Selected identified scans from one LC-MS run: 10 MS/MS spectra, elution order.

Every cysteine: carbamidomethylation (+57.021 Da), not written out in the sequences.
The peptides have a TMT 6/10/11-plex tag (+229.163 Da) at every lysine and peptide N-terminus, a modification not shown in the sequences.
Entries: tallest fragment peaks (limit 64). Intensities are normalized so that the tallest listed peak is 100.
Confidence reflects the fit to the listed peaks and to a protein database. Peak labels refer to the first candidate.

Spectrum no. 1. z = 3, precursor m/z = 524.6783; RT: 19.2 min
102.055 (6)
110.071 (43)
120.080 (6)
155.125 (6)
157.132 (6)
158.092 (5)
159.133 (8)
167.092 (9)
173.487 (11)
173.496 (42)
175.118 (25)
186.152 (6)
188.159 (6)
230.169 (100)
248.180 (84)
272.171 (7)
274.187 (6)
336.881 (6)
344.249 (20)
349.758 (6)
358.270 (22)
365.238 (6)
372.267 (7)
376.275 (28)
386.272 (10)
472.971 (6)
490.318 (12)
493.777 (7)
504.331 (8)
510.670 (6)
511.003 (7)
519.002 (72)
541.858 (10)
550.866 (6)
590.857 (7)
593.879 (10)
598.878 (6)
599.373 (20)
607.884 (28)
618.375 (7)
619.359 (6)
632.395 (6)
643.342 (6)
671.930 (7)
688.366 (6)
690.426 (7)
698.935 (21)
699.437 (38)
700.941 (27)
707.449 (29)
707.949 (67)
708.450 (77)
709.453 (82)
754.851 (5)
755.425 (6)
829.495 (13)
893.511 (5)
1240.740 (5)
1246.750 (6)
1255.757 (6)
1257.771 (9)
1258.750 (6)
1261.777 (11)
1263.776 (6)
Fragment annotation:
y1: 376.275
y2: 490.318
y3: 619.359
y5: 829.495
y6 2+: 593.879
b1: 386.272
b2 2+: 372.267
b5 2+: 541.858
b6 2+: 598.878
p-NH3 3+: 519.002
imm. E: 102.055
tag ion: 230.169
Ranked matches:
  RKPLENK - 98%

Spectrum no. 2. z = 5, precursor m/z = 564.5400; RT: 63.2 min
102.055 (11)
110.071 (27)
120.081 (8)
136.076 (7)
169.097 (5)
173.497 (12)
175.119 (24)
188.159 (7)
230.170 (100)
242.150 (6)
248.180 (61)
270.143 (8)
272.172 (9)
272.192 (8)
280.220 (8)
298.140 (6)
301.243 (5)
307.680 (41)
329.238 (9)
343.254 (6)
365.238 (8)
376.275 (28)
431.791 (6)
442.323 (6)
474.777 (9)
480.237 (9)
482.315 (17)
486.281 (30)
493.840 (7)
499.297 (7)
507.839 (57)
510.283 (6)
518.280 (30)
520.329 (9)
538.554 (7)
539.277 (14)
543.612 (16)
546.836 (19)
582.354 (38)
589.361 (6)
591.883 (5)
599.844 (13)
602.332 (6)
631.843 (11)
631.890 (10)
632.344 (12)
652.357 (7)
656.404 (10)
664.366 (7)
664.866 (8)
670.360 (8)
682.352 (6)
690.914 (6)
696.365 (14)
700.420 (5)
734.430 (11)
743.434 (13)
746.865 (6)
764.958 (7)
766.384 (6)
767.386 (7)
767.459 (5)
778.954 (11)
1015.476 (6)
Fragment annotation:
y1: 376.275
y3 2+: 431.791
y4 2+: 482.315
y5 2+: 546.836
y6 2+: 582.354
y7 2+: 631.890
b1: 329.238
b2: 442.323
b6 2+: 507.839
b8 2+: 591.883
b9 2+: 656.404
b11 2+: 743.434
b12 2+: 778.954
b10-H2O 2+: 690.914
b11-H2O 2+: 734.430
a1: 301.243
internal-AVA: 242.150
internal-PAE: 298.140
imm. E: 102.055
tag ion: 230.170
Ranked matches:
  VLASGKPAESSAVAETEKK - 99%

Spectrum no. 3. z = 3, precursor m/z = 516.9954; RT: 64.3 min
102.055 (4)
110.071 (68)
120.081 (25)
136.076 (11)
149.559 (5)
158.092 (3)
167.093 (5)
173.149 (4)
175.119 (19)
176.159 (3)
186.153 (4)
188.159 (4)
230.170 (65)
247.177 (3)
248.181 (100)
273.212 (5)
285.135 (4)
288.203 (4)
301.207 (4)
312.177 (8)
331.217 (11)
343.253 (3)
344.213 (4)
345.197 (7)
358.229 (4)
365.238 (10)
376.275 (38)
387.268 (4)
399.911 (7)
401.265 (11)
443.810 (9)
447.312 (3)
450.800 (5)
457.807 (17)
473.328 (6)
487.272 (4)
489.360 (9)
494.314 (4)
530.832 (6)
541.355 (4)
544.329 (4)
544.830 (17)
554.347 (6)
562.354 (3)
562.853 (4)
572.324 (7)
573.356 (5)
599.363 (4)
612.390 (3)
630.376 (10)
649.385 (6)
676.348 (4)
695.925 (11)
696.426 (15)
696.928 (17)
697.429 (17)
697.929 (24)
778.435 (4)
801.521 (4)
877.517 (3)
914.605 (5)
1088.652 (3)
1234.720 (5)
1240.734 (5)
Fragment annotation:
y1: 376.275
y2: 562.354
y3: 649.385
y4: 778.435
b1: 301.207
b4 2+: 450.800
b5 2+: 494.314
a1: 273.212
imm. E: 102.055
tag ion: 230.170
Ranked matches:
  AKLESWK - 90%

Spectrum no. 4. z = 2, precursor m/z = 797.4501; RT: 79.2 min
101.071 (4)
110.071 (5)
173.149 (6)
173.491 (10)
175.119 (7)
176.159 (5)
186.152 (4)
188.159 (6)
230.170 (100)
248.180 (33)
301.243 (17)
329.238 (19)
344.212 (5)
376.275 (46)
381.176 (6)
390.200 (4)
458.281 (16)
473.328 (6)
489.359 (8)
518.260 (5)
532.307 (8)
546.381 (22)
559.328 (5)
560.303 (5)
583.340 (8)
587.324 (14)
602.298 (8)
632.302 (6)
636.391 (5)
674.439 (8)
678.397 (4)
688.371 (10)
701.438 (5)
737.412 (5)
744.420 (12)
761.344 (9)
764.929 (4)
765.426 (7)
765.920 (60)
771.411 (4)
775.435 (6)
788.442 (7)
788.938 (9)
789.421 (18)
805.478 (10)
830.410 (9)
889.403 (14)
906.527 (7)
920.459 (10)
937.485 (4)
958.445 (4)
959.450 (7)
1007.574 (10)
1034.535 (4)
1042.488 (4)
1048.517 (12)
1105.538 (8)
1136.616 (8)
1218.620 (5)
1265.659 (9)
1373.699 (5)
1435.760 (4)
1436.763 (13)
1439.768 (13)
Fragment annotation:
y1: 376.275
y2: 489.359
y3: 546.381
y4: 674.439
y5: 805.478
y6: 906.527
y7: 1007.574
y8: 1136.616
y9: 1265.659
b1: 329.238
b2: 458.281
b3: 587.324
b4: 688.371
b5: 789.421
b6: 920.459
b7: 1048.517
b8: 1105.538
b9: 1218.620
y8-NH3 2+: 560.303
b5-H2O: 771.411
a1: 301.243
a3: 559.328
p-H2O 2+: 788.442
p-NH3 2+: 788.938
imm. Q: 101.071
tag ion: 230.170
Ranked matches:
  VEETTMQGLK - 99%
Probably co-isolated: NEEIDEM(+15.99)IK, 2+, precursor 797.92. Ions: b3 602.298, y3 636.391, b5 830.410, b6 959.450

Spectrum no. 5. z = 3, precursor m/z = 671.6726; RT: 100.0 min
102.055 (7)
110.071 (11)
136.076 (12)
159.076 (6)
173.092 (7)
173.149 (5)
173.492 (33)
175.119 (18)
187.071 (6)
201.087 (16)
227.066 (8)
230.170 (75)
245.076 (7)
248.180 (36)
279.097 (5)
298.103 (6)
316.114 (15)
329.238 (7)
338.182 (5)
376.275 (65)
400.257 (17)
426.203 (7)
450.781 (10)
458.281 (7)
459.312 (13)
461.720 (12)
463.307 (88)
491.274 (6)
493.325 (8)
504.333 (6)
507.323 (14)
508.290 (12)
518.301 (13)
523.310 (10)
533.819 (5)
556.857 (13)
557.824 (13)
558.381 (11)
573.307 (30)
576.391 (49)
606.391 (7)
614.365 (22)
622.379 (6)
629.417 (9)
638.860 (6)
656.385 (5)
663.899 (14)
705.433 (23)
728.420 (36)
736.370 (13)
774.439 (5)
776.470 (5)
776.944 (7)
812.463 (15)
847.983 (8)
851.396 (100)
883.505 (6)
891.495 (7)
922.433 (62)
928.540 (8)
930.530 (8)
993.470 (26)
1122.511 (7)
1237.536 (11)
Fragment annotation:
y1: 376.275
y2: 463.307
y3: 576.391
y4: 705.433
y5: 776.470
y6: 891.495
b1: 329.238
b2: 458.281
b3: 573.307
b4: 736.370
b5: 851.396
b6: 922.433
b7: 993.470
b8: 1122.511
b9: 1237.536
y3-H2O: 558.381
internal-DA-CO: 159.076
internal-AE-CO: 173.092
internal-DA: 187.071
internal-AE: 201.087
internal-ED-H2O: 227.066
internal-ED: 245.076
internal-DY: 279.097
internal-AED-H2O: 298.103
internal-AED: 316.114
imm. E: 102.055
imm. Y: 136.076
tag ion: 230.170
Ranked matches:
  VEDYDAAEDAELSK - 99%

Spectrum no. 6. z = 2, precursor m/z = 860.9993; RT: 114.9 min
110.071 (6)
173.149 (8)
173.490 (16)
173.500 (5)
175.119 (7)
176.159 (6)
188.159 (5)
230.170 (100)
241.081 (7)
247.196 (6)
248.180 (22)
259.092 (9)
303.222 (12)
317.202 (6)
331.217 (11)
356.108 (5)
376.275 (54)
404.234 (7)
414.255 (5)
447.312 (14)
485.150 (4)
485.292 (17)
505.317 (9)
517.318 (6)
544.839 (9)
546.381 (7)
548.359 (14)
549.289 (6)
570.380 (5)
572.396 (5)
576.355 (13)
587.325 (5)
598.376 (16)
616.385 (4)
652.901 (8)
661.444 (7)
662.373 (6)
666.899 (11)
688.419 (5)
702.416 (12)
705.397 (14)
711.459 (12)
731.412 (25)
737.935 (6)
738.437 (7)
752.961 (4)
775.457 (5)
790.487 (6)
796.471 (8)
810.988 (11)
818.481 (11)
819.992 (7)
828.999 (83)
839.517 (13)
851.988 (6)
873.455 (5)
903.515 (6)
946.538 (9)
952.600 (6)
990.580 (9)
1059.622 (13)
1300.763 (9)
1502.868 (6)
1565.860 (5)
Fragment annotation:
y1: 376.275
y2: 505.317
y3: 576.355
y4: 705.397
y5: 818.481
y6: 946.538
y7: 1059.622
b1: 331.217
b3: 549.289
b4: 662.373
b5: 775.457
b6: 903.515
b2-CH4SO: 414.255
b3-CH4SO: 485.292
b4-CH4SO: 598.376
b5-CH4SO: 711.459
b6-CH4SO: 839.517
b7-CH4SO: 952.600
a1: 303.222
p-CH4SO 2+: 828.999
p-H2O 2+: 851.988
tag ion: 230.170
Ranked matches:
  TM(+15.99)AILQIEAEK - 99%

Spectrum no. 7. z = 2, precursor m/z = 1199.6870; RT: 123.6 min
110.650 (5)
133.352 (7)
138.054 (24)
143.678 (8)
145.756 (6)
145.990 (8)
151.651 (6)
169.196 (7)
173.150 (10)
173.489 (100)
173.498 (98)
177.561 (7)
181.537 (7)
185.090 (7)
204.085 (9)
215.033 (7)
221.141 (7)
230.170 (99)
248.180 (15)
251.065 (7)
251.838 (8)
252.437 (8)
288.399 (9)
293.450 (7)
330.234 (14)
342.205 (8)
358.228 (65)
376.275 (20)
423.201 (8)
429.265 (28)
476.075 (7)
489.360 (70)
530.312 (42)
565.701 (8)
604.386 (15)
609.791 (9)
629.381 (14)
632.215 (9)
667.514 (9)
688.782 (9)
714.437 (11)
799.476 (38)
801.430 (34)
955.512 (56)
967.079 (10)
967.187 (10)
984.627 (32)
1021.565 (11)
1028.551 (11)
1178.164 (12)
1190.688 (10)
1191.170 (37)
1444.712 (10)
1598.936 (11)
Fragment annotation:
y1: 376.275
y2: 489.360
y3: 604.386
y7: 984.627
y12 2+: 799.476
b1: 358.228
b2: 429.265
b3: 530.312
b4: 629.381
b6: 801.430
b8: 1028.551
b16 2+: 955.512
a1: 330.234
p-H2O 2+: 1190.688
p-NH3 2+: 1191.170
internal-ILD: 342.205
tag ion: 230.170
Ranked matches:
  QATVGDINTERPGILDLK - 99%

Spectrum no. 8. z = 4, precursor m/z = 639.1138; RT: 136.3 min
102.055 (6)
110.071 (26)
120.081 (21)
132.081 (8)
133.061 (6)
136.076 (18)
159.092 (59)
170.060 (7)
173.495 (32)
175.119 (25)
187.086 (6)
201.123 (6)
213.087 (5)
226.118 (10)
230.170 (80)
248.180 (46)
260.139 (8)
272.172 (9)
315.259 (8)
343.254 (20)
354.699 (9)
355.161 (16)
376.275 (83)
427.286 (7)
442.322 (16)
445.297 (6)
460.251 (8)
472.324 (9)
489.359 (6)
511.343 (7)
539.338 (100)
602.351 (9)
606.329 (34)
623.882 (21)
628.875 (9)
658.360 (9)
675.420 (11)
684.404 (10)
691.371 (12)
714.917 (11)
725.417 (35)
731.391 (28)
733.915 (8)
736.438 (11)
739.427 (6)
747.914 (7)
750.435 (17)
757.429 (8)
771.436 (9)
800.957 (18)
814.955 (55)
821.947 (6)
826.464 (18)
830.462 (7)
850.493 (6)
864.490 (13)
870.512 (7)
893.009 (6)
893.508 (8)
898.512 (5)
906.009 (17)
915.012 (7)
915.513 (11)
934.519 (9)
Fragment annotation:
y1: 376.275
y2: 539.338
y3: 725.417
y4: 826.464
b1: 343.254
b2: 442.322
b3: 602.351
b4: 731.391
b5: 830.462
b9 2+: 714.917
b10 2+: 750.435
b11 2+: 814.955
b12 2+: 864.490
b13 2+: 915.012
y3-NH3 2+: 354.699
b7-H2O 2+: 628.875
b13-H2O 2+: 906.009
a1: 315.259
internal-VT: 201.123
internal-PGA: 226.118
internal-PGAE: 355.161
internal-SK-H2O: 427.286
internal-SK: 445.297
imm. E: 102.055
imm. Y: 136.076
imm. W: 159.092
tag ion: 230.170
b13 2+ isotope: 915.513
Ranked matches:
  LVCEVSKPGAEVTWYK - 99%

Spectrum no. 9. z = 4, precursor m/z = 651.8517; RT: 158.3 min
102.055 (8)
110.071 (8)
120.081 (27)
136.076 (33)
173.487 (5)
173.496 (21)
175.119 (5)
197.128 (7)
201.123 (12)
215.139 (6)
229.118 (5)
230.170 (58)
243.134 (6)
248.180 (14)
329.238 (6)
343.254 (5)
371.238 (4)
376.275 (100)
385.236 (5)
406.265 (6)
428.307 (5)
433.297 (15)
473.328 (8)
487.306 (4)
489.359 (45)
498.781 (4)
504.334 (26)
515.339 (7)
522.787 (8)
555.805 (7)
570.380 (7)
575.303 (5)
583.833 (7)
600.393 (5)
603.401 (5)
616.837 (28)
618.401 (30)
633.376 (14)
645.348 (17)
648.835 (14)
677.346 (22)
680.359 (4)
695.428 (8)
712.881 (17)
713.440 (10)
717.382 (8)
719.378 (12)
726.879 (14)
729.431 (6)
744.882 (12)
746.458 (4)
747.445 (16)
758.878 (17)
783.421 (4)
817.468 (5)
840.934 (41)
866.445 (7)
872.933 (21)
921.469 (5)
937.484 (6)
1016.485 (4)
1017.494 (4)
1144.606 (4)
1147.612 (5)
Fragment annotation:
y1: 376.275
y2: 489.359
y3: 618.401
y4: 747.445
b4 2+: 498.781
b5 2+: 555.805
b7 2+: 648.835
b8 2+: 677.346
b9 2+: 758.878
b11 2+: 872.933
y3-H2O: 600.393
y4-H2O: 729.431
b3-CH4SO: 575.303
internal-ID-CO: 201.123
internal-LE-CO: 215.139
internal-ID: 229.118
internal-LE: 243.134
imm. E: 102.055
imm. F: 120.081
imm. Y: 136.076
tag ion: 230.170
Ranked matches:
  M(+15.99)FDKNADGYIDLEELK - 99%
Probably co-isolated: VVSPTISSPVCQEQLIEAGK, 4+, precursor 650.87. Ions: b2 428.307, y2 433.297, y3 504.334, b3 515.339, y4 633.376, b5 713.440, y5 746.458

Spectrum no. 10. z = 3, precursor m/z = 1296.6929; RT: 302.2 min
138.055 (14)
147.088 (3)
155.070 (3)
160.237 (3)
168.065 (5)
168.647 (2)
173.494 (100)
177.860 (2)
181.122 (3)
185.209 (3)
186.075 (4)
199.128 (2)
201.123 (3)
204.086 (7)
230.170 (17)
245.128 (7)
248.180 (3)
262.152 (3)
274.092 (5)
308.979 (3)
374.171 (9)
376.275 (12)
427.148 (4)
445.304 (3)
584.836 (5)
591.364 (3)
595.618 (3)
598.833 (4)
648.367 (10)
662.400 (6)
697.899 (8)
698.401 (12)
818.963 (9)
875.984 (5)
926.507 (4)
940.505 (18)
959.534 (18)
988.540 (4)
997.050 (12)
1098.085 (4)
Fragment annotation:
y1: 376.275
y3: 591.364
y4: 662.400
y7: 959.534
b9 2+: 598.833
b10 2+: 648.367
b11 2+: 697.899
b13 2+: 818.963
b14 2+: 875.984
b15 2+: 940.505
b16 2+: 997.050
b16-NH3 2+: 988.540
internal-ELM: 374.171
tag ion: 230.170
b11 2+ isotope: 698.401
Ranked matches:
  SAIRDNNPVVVLENELMYGVPFELPAEAQSK - 90%

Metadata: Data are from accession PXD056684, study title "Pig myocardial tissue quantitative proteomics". Taxonomy: Sus scrofa domesticus. The study asks how low cumulative doses of doxorubicin affect the myocardium of pigs with pre-existing left ventricular pressure overload from aortic banding. Sixteen pigs were split into control, doxorubicin, banding and banding plus doxorubicin groups, and the heart tissue was analysed by TMT10plex quantitative proteomics, with groups mixed within each multiplex run. Recorded for this sample: strain: Large White; material: myocardial tissue. The peptides result from digestion with trypsin. The peptide ions were fragmented by HCD; the mass spectrometer was Orbitrap Fusion.